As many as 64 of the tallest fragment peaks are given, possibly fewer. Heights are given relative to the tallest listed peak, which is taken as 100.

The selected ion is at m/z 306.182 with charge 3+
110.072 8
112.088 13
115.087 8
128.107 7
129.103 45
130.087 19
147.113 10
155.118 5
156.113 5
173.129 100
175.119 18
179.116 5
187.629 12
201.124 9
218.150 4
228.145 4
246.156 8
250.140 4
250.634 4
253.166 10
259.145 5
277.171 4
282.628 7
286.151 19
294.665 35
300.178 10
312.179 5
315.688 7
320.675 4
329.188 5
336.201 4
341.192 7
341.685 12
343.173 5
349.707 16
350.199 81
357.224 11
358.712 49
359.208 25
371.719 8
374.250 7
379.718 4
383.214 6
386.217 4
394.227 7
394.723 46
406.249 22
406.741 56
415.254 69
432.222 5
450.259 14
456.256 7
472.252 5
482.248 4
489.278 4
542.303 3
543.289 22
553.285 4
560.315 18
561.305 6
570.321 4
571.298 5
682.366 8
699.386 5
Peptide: SIRADRAK
P(correct): 99%
Modified residues: none
Formula: C37H69N15O12
Calculated monoisotopic mass: 915.5250 Da
Intensity explained: 67%
Backbone bonds with an ion: 7 of 7
From protein: Trifunctional enzyme subunit alpha, mitochondrial (HADHA, P40939)
Species: Homo sapiens
Order taken from the database: none
Annotated peaks:
a_2+	173.129
b_6++	350.199
y_7++	415.254
y_7-NH3++	406.741
y_6++	358.712
y_1-H2O+	129.103
y_7-H2O++	406.249
b_5+	543.289
y_1-NH3+	130.087
y_5+	560.315
y_6-H2O++	349.707
imm. R-NH3	112.088
b_6-NH3++	341.685
y_3++	187.629
b_3+	357.224
prec-H2O+++	300.178
y_1+	147.113
b_2+	201.124
b_6-NH3+	682.366
int IRAD	456.256
y_3+	374.250
b_6-H2O++	341.192
b_6+	699.386
y_4-NH3+	472.252
b_3++	179.116
int RAD	343.173
y_7+++	277.171
y_2+	218.150
int RA	228.145
y_4+	489.278
y_5-H2O+	542.303

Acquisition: The sample derives from Homo sapiens. Sample details: material: ejaculated spermatozoa. Digestion protease: trypsin. Peptide fragmentation: HCD.